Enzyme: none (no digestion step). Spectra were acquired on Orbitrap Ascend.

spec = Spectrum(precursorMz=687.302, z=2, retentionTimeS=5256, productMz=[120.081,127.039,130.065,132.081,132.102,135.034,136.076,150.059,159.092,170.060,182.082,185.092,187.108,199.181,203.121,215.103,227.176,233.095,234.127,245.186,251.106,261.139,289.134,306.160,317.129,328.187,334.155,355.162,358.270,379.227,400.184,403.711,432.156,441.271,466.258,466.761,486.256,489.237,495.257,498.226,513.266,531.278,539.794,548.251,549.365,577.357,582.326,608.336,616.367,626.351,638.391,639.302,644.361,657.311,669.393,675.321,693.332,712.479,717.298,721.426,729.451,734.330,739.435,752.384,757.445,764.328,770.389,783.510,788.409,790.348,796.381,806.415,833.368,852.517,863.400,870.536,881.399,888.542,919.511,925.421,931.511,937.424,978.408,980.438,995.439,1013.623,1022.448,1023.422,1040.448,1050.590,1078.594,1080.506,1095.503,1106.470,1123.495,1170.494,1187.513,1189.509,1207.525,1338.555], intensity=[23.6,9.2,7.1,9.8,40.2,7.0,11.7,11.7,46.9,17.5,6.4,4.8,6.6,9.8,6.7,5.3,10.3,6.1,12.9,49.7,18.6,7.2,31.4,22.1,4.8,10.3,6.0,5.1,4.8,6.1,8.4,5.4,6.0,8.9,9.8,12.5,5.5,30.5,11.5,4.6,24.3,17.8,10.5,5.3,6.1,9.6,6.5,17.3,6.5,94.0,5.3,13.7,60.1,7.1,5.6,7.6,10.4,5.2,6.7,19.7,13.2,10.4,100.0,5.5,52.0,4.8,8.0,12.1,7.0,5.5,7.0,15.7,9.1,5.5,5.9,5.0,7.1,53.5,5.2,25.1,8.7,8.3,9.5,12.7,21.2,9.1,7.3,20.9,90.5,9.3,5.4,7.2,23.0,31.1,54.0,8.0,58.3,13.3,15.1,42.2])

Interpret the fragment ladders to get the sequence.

Since the precursor at m/z 687.302 has charge 2+, its neutral mass is 1372.589 Da.

Starting from water plus a proton (19.018), the y series reads from the C-terminus:
y1 150.059: +131.041 = M
y2 251.106: +101.047 = T
y(n) 796.381: +545.275 = a stretch of undetermined residues
y(n) 925.421: +129.040 = E
y(n) 1040.448: +115.027 = D
y(n) 1187.513: +147.065 = F
Spacing between the final y ion and MH+: 186.08 = W

b ladder as read from the N-terminus, with a proton (1.007) as the base:
b2 334.155: +333.148 = tentatively F + W, order unknown
b(n) 734.330: +400.175 = a stretch of undetermined residues
b(n) 881.399: +147.069 = F
b(n) 995.439: +114.040 = N
b(n) 1123.495: +128.056 = Q
The whole peptide (MH+ - H2O) lies 232.09 above the last b ion, matching tentatively M + T, order unknown

Across the two ladders, b 734.330 to the complement of y 796.381: 156.11 = R

The match is WFDERFNQTM (calculated mass 1372.587 Da).

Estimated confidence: 99%
Annotation: 120.081 immonium F | 150.059 y1 | 159.092 immonium W | 233.095 y2-H2O | 251.106 y2 | 306.160 a2 | 334.155 b2 | 498.226 b7^2 | 548.251 int(FDER) | 717.298 b5-NH3 | 734.330 b5 | 796.381 y6 | 863.400 b6-H2O | 881.399 b6 | 925.421 y7 | 978.408 b7-NH3 | 995.439 b7 | 1022.448 y8-H2O | 1023.422 y8-NH3 | 1040.448 y8 | 1095.503 a8 | 1106.470 b8-NH3 | 1123.495 b8 | 1170.494 y9-NH3 | 1187.513 y9 | 1207.525 b9-NH3